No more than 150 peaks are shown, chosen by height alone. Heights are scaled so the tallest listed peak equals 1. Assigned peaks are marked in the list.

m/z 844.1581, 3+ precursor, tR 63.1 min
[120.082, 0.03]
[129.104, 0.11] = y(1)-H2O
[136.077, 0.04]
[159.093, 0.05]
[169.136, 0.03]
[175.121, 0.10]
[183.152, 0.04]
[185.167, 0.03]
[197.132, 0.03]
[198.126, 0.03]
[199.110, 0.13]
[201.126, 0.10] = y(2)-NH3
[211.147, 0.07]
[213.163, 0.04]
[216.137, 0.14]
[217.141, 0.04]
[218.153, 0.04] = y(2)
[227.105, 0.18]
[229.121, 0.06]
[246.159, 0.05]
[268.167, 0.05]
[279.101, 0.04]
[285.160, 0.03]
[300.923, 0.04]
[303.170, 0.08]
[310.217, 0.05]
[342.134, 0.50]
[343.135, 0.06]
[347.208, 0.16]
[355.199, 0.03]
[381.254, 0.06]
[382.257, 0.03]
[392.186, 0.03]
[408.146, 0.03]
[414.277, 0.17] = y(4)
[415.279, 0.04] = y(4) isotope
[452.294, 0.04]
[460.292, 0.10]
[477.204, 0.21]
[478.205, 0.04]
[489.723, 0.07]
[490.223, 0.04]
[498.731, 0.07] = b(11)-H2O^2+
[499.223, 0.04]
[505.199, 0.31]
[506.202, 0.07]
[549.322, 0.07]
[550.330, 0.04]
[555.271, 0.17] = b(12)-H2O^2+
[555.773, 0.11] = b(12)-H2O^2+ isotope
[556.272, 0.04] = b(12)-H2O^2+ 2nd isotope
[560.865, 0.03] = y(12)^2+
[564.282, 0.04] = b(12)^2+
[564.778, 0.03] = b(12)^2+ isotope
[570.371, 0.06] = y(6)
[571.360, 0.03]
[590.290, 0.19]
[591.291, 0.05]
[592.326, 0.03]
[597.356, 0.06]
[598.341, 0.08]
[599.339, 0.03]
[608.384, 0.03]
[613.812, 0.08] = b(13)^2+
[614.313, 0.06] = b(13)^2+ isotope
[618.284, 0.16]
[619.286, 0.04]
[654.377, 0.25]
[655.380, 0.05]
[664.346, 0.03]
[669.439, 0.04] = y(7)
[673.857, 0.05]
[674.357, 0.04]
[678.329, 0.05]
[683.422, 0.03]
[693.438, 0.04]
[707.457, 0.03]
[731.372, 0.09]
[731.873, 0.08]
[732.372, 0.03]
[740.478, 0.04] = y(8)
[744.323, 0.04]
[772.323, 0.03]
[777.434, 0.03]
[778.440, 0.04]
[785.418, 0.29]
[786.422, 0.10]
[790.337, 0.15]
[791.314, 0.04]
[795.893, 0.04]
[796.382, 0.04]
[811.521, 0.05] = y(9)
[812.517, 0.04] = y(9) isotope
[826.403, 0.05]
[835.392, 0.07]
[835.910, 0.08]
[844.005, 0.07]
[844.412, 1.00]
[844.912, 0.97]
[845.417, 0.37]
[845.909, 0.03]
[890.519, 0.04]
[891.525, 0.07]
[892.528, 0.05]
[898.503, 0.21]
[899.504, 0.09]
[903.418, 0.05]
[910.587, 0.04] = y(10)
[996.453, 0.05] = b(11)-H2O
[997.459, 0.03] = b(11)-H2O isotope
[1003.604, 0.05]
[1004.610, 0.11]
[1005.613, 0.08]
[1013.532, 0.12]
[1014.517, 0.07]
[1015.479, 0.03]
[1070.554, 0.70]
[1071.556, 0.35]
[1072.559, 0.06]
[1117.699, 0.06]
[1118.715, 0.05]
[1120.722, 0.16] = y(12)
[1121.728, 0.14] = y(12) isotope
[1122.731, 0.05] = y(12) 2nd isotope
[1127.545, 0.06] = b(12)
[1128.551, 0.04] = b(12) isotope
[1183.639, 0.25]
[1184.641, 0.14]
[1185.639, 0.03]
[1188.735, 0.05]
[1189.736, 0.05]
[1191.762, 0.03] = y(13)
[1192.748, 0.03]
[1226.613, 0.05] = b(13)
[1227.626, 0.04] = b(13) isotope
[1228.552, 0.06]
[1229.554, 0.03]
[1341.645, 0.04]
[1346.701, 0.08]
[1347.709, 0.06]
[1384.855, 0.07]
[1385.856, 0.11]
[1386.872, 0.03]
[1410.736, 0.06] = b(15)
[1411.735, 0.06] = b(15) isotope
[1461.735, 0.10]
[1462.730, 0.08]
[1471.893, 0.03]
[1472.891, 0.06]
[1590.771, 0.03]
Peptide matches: {"HSTGGVGDTTTIVLAPLVAAVGVPVAK": "moderate", "HSTGGVGDTTTLVLAPLVAAVGVPVAK": "very low"}
These differ only by I and L, which have the same mass.
Looks chimeric with: SKSPVAIIILDGFGLR [z=2] - 175.121: y(1), 216.137: b(2), 303.170: b(3), 549.322: y(5), 664.346: y(6), 683.422: b(7), 777.434: y(7), 890.519: y(8), 1003.604: y(9)

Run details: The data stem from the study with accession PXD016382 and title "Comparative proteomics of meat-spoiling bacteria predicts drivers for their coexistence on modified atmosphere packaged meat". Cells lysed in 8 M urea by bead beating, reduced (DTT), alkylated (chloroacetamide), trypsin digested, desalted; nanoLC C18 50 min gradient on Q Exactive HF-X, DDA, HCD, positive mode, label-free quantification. The sample: material: bacterial cells; medium: meat simulation medium; time: exponential growth phase. Protease used: trypsin. Recorded with HCD fragmentation (instrument: Q Exactive HF-X).